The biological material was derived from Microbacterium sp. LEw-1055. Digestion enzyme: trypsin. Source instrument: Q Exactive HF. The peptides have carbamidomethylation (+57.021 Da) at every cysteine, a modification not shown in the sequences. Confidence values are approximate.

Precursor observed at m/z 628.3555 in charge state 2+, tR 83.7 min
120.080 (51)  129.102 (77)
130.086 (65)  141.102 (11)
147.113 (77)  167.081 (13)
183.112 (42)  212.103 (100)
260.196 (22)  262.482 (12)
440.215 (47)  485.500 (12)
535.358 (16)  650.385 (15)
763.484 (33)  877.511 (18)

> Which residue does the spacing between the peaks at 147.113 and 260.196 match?
For a gap of 113.083, the match is leucine or isoleucine (L/I), with residue mass 113.084.

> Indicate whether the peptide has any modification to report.
Yes. Reportable: cyclisation to pyroglutamate on the N-terminus.

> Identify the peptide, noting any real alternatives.
(pyro)-QVAPNLDKFLK - confident

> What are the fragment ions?
147.113 -> y1 +K, 260.196 -> y2 +L, 535.358 -> y4 +KF, 650.385 -> y5 +D, 877.511 -> y7 +NL, 129.102 -> y1-H2O, 130.086 -> y1-NH3, 183.112 -> a2, 212.103 -> int. PN, 440.215 -> int. PNLD, 120.080 -> imm. F

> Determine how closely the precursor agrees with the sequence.
The calculated m/z equals 628.3559; accordingly, the error equals -0.6 ppm.

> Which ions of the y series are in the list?
y1, y2, y4, y5 and y7.

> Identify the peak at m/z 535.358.
The signal at m/z 535.358 corresponds to y4, namely the last 4 residues (KFLK), charge 1+.